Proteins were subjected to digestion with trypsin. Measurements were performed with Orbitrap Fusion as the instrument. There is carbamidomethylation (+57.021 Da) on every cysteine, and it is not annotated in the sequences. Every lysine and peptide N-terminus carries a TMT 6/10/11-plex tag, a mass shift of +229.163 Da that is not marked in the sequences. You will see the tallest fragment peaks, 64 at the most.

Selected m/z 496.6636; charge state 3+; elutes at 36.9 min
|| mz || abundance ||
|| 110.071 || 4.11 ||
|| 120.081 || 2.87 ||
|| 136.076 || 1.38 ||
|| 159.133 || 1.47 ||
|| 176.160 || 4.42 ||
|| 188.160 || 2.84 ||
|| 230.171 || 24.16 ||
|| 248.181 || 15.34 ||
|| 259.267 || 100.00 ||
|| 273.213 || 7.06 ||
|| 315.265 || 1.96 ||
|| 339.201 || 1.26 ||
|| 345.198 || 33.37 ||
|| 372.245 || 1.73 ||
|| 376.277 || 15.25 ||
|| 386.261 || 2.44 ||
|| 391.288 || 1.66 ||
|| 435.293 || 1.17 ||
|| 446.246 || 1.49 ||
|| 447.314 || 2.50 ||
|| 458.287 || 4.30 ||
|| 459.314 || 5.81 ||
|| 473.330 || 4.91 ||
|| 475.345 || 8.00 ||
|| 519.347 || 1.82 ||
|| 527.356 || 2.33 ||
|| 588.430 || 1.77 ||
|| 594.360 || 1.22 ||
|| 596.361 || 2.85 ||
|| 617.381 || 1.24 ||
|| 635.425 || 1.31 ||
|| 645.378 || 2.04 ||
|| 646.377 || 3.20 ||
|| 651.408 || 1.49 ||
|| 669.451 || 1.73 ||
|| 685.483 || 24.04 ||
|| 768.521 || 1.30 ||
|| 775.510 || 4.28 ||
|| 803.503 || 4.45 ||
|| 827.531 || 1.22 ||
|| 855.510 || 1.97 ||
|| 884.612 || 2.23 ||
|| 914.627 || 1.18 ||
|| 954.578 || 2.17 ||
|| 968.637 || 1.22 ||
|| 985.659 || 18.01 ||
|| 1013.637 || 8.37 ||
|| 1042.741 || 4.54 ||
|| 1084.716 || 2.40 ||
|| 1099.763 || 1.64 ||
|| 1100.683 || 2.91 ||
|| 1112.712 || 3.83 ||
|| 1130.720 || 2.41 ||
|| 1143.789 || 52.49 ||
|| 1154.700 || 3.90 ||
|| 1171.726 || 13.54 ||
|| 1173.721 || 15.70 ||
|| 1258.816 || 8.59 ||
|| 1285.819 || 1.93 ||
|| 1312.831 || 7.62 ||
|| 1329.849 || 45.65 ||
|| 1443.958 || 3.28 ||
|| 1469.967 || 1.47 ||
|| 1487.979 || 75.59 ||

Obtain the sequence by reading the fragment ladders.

The precursor ion at m/z 496.6636 carries charge 3+, so its neutral mass is 1486.969 Da.

y ladder as read from the C-terminus, with water plus a proton (19.018) as the base:
y1 376.277: +357.259 = K(+229.16)
y2 475.345: +99.068 = V
y3 588.430: +113.085 = L/I
y4 685.483: +97.053 = P
y5 1042.741: +357.258 = K(+229.16)
y6 1143.789: +101.048 = T
What remains between the final y ion and the whole peptide (MH+)? 344.19 = tentatively D, after taking off the terminal +229.16

b fragments, read from the N-terminus, starting with one proton (1.007):
b1 345.198: +344.191 = tentatively D, after taking off the terminal +229.16
b2 446.246: +101.048 = T
b3 803.503: +357.257 = K(+229.16)
b5 1013.637: +210.134 = possibly L/I + P (order not shown)
b6 1112.712: +99.075 = V
Last b ion to whole peptide (MH+, less water): 357.25 = K(+229.16)

Partial sequence: <344.191>TKPLVK. Read L as L or I.

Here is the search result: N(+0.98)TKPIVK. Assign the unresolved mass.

344.191: (+229.16)-N(+0.98), 344.190 by calculation
Whole peptide: calculated 1486.969 Da, measured 1486.969.

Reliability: confident, 99%
Identified fragments: {"376.277": "y1", "475.345": "y2", "588.430": "y3", "685.483": "y4", "1042.741": "y5", "1143.789": "y6", "345.198": "b1", "446.246": "b2", "803.503": "b3", "1013.637": "b5", "1112.712": "b6", "775.510": "a3", "1084.716": "a6", "1487.979": "p", "669.451": "TKPI internal", "230.171": "whole tag"}